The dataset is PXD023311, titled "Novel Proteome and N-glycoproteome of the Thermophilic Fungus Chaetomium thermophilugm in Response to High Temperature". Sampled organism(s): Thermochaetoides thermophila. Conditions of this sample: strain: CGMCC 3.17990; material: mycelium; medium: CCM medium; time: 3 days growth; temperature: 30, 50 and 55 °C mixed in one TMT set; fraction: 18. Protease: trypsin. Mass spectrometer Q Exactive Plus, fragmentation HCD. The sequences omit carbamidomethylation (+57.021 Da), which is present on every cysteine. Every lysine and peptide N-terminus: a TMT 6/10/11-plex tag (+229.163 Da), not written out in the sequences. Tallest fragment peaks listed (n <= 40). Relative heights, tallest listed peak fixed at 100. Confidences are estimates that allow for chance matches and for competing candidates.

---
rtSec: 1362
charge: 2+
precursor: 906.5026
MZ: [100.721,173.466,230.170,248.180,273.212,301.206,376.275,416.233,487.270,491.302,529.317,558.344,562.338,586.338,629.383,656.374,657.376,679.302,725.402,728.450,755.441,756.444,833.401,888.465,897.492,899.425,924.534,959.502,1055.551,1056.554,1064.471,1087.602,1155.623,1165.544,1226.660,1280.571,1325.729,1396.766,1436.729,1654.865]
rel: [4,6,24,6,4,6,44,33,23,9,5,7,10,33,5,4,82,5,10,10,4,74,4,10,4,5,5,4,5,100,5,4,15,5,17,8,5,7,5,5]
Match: ADAVAVPAYYADK (99%)
Modifications: only the fixed ones
Monoisotopic mass: 1810.9871 Da
Precursor error: +2.0 ppm
Share of listed intensity explained: 88%
Bonds covered: 12 of 12
Observed mass: 1810.991 Da
Stretches of unproven order: none
Assignments: [(1056.55, "y(7)"), (657.38, "b(5)"), (756.44, "b(6)"), (376.28, "y(1)"), (586.34, "b(4)"), (416.23, "b(2)"), (230.17, "cleaved tag"), (487.27, "b(3)"), (1226.66, "y(9)"), (1155.62, "y(8)"), (728.45, "a(6)"), (888.47, "y(5)"), (725.40, "y(4)"), (562.34, "y(3)"), (491.30, "y(2)"), (558.34, "a(4)"), (1396.77, "y(11)"), (301.21, "b(1)"), (1436.73, "b(12)"), (629.38, "a(5)"), (1325.73, "y(10)"), (924.53, "b(8)"), (897.49, "p-H2O++"), (1087.60, "b(9)"), (959.50, "y(6)"), (273.21, "a(1)")]